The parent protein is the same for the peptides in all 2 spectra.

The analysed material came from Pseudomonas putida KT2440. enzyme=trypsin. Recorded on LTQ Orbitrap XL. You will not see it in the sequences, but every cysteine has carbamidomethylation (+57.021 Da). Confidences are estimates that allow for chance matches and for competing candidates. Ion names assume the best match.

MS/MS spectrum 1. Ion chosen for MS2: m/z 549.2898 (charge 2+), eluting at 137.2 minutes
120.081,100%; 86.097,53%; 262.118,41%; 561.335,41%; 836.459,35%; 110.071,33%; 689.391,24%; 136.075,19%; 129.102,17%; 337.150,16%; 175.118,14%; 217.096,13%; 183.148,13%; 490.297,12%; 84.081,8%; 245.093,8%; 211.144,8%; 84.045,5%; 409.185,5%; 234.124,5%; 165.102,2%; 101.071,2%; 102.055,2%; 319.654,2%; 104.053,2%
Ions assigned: 84.05 (Q-NH3 immonium), 86.10 (L/I immonium), 101.07 (Q immonium), 120.08 (F immonium), 175.12 (y1), 234.12 (a2), 245.09 (b2-NH3), 262.12 (b2), 409.19 (b3), 490.30 (y4), 561.34 (y5), 689.39 (y6), 836.46 (y7)
Best match: FNFQATLTR [0.99]

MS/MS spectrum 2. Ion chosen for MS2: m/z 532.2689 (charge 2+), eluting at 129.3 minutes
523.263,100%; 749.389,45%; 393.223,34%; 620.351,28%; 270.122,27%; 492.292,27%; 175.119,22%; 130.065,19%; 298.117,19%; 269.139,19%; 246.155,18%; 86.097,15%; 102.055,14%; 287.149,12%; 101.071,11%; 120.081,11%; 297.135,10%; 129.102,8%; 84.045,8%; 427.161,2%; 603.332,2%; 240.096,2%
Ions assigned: 84.05 (E-H2O immonium), 101.07 (a1), 102.06 (E immonium), 120.08 (F immonium), 175.12 (y1), 246.16 (y2), 287.15 (a2), 297.14 (b2-H2O), 298.12 (b2-NH3), 393.22 (y3), 427.16 (b3-NH3), 492.29 (y4), 523.26 (precursor-H2O(2+)), 620.35 (y5), 749.39 (y6)
Best match: QWEQVFAR [0.99]

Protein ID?
D-2-hydroxyglutarate dehydrogenase (ydiJ, Q88EH0).

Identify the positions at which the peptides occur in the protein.
FNFQATLTR (750-758), QWEQVFAR (920-927).

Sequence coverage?
17 of the 1006 residues, or 2%.